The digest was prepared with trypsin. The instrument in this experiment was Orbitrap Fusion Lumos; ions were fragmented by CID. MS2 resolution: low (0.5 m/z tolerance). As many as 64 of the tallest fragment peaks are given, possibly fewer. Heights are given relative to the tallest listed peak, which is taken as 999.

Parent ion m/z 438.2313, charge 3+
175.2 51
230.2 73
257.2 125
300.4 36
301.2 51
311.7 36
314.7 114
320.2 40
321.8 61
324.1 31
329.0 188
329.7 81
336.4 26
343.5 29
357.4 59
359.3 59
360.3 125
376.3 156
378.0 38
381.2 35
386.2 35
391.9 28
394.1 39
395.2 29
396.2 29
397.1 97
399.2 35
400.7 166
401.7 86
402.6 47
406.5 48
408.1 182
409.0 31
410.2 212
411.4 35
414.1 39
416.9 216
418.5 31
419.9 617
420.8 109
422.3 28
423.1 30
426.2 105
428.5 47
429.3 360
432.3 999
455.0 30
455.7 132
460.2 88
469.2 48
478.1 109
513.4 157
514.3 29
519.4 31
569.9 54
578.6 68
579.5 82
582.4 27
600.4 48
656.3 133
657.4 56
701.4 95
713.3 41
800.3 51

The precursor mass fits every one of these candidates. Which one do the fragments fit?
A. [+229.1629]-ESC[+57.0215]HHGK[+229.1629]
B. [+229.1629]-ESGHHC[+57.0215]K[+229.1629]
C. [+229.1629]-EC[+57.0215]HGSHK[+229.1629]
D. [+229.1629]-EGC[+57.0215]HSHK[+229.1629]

It is C, [+229.1629]-EC[+57.0215]HGSHK[+229.1629]. b and y ions that find a matching peak: 5 for A, 5 for B, 15 for C and 12 for D.

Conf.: very strong, 98%
Ions assigned: precursor-18^3+ 432.3 | b3^2+ or y4^2+ 329.0 | b5^2+ 400.7 | y2 513.4 | y1 376.3 | b3 656.3 | y2^2+ 257.2 | y6^2+ 478.1 | b6-18^2+ 460.2 | b4^2+ 357.4 | b5 800.3 | y3 600.4 | b4 713.3 | b2 519.4 | y2 M+1 514.3 | y3-18 582.4